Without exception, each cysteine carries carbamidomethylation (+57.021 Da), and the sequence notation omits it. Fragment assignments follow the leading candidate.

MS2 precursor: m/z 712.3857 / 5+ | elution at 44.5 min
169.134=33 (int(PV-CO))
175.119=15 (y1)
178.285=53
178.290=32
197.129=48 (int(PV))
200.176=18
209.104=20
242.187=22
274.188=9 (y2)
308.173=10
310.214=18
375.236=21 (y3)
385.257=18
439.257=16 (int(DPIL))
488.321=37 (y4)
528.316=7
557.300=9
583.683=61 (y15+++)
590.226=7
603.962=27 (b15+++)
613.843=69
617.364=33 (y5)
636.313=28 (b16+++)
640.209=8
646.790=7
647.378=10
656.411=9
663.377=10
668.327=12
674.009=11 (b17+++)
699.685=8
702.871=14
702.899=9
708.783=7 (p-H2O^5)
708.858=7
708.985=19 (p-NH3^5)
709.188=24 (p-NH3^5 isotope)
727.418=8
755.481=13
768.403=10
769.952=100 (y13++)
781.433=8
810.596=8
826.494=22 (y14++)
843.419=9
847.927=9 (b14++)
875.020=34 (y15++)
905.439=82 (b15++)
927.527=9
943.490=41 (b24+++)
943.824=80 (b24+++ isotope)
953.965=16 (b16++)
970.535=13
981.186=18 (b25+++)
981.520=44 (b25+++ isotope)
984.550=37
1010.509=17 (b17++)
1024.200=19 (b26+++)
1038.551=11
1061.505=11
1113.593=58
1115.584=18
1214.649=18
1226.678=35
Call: DVRQ(-17.03)PEVKEEKPEFDPILLRPVDDLELTVR
Match probability: 30%
Next best: another sequence or form (70%)
Precursor neutral mass: 3556.892 Da

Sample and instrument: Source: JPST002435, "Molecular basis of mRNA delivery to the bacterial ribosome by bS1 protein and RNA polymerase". Organism: Escherichia coli. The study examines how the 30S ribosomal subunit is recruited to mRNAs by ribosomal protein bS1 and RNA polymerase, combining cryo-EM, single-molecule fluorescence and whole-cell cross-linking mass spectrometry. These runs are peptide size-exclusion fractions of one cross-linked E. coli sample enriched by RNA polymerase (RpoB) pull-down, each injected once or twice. The sample: fraction: peptide SEC fraction 5. Proteins were proteolysed with trypsin. For these measurements the instrument was Orbitrap Fusion Lumos and fragmentation was done by HCD.